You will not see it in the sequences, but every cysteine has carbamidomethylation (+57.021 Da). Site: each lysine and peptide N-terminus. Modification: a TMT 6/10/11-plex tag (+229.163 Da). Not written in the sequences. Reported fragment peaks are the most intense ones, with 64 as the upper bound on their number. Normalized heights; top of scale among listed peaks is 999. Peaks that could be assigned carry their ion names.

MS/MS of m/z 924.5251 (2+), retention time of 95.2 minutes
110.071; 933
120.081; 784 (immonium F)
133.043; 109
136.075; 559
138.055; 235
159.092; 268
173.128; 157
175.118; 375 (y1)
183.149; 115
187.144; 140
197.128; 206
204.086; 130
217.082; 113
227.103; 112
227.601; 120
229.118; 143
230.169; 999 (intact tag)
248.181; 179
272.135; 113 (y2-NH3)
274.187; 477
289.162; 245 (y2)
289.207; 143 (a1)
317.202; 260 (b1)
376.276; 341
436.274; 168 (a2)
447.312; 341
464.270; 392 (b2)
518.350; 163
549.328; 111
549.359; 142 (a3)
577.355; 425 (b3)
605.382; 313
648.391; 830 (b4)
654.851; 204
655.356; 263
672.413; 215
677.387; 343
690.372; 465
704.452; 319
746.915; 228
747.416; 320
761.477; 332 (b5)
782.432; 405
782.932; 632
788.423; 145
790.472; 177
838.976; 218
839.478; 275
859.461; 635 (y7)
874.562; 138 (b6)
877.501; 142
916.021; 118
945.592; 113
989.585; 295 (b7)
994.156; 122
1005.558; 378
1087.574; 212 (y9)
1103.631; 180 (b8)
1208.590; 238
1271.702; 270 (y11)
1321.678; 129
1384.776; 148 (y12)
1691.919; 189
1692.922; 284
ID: SFIAILDNLLTENR (99%)
Theoretical neutral mass: 1847.0356 Da
Error: +0.1 ppm
Explained intensity: 39%
From protein: Cytochrome P450 2D9 (Cyp2d9, P11714)
Residues: 249-262
Protein's organism: Mus musculus
Measured neutral mass: 1847.036 Da
Stretches of unproven order: L9-E12

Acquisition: The sample comes from Mus musculus. The sample: strain: C57BL/6N; sex: male and female mixed in TMT set. Protease for the digest: trypsin. Fragmentation: HCD; instrument: Orbitrap Exploris 240.